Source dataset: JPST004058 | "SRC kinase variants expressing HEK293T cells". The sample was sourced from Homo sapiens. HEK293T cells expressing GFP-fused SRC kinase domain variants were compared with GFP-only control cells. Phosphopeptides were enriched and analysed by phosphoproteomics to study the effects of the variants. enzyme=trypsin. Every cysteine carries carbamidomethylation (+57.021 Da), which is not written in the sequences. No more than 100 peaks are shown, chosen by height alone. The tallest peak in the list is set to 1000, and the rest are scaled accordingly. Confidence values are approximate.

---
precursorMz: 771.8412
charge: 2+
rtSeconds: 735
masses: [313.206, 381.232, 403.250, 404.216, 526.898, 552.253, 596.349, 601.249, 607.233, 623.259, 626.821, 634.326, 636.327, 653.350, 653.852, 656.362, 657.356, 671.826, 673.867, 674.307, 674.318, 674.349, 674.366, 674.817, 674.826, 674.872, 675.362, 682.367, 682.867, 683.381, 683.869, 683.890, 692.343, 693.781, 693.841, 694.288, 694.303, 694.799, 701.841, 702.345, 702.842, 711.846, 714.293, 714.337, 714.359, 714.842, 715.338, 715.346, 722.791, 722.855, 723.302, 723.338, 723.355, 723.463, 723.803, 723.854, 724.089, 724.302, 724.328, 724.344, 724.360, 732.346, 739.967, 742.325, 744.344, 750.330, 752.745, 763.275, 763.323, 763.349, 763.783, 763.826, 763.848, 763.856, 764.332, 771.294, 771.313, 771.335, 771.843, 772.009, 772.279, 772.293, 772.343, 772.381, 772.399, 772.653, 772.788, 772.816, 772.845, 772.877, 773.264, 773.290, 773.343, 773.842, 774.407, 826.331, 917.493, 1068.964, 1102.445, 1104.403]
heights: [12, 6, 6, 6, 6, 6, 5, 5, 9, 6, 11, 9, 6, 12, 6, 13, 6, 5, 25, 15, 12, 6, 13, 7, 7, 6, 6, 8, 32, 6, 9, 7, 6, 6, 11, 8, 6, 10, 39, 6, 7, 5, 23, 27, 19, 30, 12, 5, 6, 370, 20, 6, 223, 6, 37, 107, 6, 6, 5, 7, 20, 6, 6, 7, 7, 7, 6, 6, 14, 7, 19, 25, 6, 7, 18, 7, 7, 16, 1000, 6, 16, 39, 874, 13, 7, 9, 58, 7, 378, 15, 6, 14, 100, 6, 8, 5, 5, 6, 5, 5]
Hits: {"RRET(+79.97)PS(+79.97)PRPMR": "firm"}
Modifications: phosphorylation on T4 and phosphorylation on S6 | Molecular formula: C56H101N23O22P2S | Calculated monoisotopic mass: 1541.6687 Da | Mass error: -0.6 ppm | Explained intensity: 20% | Bonds covered: 4 of 10 | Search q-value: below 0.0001 | Source protein: Serine/arginine repetitive matrix protein 2 (SRRM2, Q9UQ35) | Measured neutral mass: 1541.668 Da
What each peak is:
- 656.362: y5
- 693.781: y10++
- 313.206: b2
- 623.259: b4
- 607.233: y9-NH3++
- 722.855: precursor-H3PO4++
- 763.323: precursor-NH3++
- 694.288: y10++ M+1
- 723.355: precursor-H3PO4++ M+1
- 723.854: precursor-H3PO4++ M+2
- 763.826: precursor-NH3++ M+1
- 764.332: precursor-NH3++ M+2